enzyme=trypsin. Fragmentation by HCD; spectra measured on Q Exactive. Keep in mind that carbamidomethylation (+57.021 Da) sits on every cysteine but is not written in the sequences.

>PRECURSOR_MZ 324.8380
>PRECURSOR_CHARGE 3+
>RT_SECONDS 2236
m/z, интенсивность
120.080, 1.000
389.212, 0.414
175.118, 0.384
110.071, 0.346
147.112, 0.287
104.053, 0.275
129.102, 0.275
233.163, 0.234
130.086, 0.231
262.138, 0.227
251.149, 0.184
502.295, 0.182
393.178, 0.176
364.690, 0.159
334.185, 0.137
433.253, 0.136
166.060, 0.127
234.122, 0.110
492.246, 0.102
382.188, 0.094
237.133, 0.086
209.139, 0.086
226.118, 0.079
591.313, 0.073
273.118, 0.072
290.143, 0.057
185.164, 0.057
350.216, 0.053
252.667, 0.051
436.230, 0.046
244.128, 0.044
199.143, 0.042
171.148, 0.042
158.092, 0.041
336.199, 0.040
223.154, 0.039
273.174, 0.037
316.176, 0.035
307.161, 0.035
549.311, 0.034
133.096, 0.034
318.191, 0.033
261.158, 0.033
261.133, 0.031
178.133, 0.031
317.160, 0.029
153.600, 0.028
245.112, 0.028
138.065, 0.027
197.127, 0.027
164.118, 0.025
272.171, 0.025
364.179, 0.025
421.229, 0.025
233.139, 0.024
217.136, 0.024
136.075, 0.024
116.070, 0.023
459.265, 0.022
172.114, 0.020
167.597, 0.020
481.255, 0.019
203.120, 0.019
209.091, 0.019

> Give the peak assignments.
147.11 → y_1 +K
262.14 → y_2 +D
393.18 → y_3 +M
492.25 → y_4 +V
591.31 → y_5 +V
364.69 → y_6++ +H
421.23 → y_7++ +I
382.19 → b_3 +MIH
481.26 → b_4 +V
129.10 → y_1-H2O
130.09 → y_1-NH3
244.13 → y_2-H2O
245.11 → y_2-NH3
364.18 → b_3-H2O
217.14 → a_2
336.20 → int. HVV
350.22 → int. IHV
104.05 → immonium M
110.07 → immonium H

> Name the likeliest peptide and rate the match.
MIHVVMDK
ID confidence: secure

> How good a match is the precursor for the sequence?
The calculated m/z comes out at 324.8384, for an error of -1.1 ppm.

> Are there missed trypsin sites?
Count: 0.

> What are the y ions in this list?
y1, y2, y3, y4, y5, y6 and y7.

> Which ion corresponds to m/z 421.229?
At m/z 421.229: y_7++, corresponding to the last 7 residues (IHVVMDK), charge 2+.